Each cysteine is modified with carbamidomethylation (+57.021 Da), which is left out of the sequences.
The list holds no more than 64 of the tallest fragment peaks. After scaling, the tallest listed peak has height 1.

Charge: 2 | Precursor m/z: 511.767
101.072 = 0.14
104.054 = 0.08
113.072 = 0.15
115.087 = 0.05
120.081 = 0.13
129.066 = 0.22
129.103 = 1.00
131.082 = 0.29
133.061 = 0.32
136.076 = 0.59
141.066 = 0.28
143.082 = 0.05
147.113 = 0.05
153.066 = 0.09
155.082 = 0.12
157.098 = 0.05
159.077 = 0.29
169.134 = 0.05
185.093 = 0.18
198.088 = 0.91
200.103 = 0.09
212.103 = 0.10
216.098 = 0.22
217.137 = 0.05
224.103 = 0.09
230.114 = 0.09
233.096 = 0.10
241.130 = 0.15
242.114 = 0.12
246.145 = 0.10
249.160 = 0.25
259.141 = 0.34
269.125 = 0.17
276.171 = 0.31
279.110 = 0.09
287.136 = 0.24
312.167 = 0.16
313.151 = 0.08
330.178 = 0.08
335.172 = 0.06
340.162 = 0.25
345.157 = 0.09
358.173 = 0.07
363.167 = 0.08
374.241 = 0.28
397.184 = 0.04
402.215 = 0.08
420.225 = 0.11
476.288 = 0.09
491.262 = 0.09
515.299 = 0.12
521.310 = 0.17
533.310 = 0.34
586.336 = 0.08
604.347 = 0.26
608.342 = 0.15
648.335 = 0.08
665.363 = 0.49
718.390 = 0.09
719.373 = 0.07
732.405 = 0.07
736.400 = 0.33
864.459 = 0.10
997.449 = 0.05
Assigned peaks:
  133.061 y1 +N
  246.145 y2 +L
  374.241 y3 +K
  521.310 y4 +F
  608.342 y5 +S
  665.363 y6 +G
  736.400 y7 +A
  864.459 y9 +GA
  159.077 b2 +GT
  216.098 b3 +G
  287.136 b4 +A
  358.173 b5 +A
  648.335 y6-NH3
  718.390 y7-H2O
  719.373 y7-NH3
  141.066 b2-H2O
  198.088 b3-H2O
  269.125 b4-H2O
  340.162 b5-H2O
  397.184 b6-H2O
  131.082 a2
  259.141 a4
  330.178 a5
  101.072 int. GA-CO
  115.087 int. AA-CO
  129.066 int. GA
  143.082 int. AA
  200.103 int. GAA
  212.103 int. TGA-H2O
  230.114 int. TGA
  276.171 int. FK
  363.167 int. AGSF
  420.225 int. GSFK
  476.288 int. SFKL
  120.081 imm. F
Call: GTGAAGSFKLN (secure)
Modifications: none; Elemental formula: C44H71N13O15; Cleavages seen: 9 of 10; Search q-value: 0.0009; Source protein: Histone H1.1 (H1-1, P43275); Location: 100-110; Peptide ends: one end was not made by the enzyme

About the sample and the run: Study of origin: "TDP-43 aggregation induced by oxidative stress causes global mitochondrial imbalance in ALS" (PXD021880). Origin (species): Mus musculus. The proteins had been digested by trypsin. Tandem mass spectra were obtained on Q Exactive HF. Fragment peaks have been charge-reduced to 1+ wherever their charge could be determined.